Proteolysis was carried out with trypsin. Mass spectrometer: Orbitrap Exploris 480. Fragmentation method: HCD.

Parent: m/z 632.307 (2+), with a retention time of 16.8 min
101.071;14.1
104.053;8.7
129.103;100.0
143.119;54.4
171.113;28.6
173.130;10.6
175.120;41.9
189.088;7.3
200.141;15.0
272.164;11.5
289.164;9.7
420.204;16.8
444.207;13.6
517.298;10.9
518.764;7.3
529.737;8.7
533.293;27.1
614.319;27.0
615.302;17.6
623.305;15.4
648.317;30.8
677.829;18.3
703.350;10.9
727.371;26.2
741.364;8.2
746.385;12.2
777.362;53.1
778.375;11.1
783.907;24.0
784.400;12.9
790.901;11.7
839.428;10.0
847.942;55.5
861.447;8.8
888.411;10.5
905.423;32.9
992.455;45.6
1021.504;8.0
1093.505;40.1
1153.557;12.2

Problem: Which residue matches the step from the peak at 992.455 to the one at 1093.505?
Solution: Here the gap is 101.050, a match for threonine (T) with its residue mass of 101.048.

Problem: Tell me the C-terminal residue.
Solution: Arginine (R).

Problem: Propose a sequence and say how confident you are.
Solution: GITSQEDLMNR
Estimated confidence: secure, 99%
Alternatives: -

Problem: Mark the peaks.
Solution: 101.07: immonium Q; 104.05: immonium M; 143.12: a2; 171.11: b2; 175.12: y1; 189.09: int. TS; 272.16: b3; 289.16: y2; 420.20: y3; 444.21: y7-H2O++; 533.29: y4; 623.31: prec-H2O++; 648.32: y5; 777.36: y6; 905.42: y7; 992.46: y8; 1093.51: y9

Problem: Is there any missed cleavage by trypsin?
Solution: None.

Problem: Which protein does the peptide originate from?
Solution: Uncharacterized protein (DEACI_1135, A0A8S0WF03), residues 46 to 56.